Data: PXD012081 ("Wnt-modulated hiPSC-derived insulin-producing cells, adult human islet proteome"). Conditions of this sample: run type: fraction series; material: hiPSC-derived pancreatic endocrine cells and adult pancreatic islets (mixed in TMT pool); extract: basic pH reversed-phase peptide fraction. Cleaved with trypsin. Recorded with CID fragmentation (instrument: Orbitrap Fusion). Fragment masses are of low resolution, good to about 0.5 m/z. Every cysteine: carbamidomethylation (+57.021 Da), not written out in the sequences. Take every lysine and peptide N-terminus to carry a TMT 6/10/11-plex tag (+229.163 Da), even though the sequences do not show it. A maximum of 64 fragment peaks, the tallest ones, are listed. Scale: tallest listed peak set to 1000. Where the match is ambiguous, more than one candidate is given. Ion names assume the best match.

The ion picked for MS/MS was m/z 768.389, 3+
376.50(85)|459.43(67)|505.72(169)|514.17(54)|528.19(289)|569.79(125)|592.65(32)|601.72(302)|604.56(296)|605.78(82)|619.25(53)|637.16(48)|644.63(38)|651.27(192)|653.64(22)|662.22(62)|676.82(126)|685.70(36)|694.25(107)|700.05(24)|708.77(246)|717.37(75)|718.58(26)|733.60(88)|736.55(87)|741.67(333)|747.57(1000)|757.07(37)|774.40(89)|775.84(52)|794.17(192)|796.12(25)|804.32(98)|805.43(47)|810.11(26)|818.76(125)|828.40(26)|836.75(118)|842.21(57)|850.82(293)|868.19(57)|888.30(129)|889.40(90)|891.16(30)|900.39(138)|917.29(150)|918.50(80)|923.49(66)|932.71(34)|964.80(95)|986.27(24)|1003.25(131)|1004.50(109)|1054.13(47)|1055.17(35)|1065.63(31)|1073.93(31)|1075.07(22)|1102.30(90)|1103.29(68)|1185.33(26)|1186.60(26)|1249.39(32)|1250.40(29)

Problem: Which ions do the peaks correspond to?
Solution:
- y(4), 717.37
- y(5), 774.40
- y(6), 888.30
- y(7), 1003.25
- y(8), 1102.30
- y(10)++, 694.25
- b(5), 804.32
- b(6), 917.29
- b(7)++, 528.19
- b(8)++, 601.72
- b(9)++, 651.27
- b(10)++, 708.77
- b(12)++, 794.17
- b(13)++, 850.82
- b(15)++, 964.80
- y(11)-H2O++ or y(11)-NH3++, 741.67
- b(6)-NH3 or b(14)++, 900.39
- b(5) 13C, 805.43
- y(6) 13C, 889.40
- y(8) 13C, 1103.29

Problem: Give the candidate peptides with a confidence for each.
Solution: NDANCIHM(+15.99)VDNGIVEK (0.99)

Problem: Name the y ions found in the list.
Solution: y4, y5, y6, y7, y8 and y10.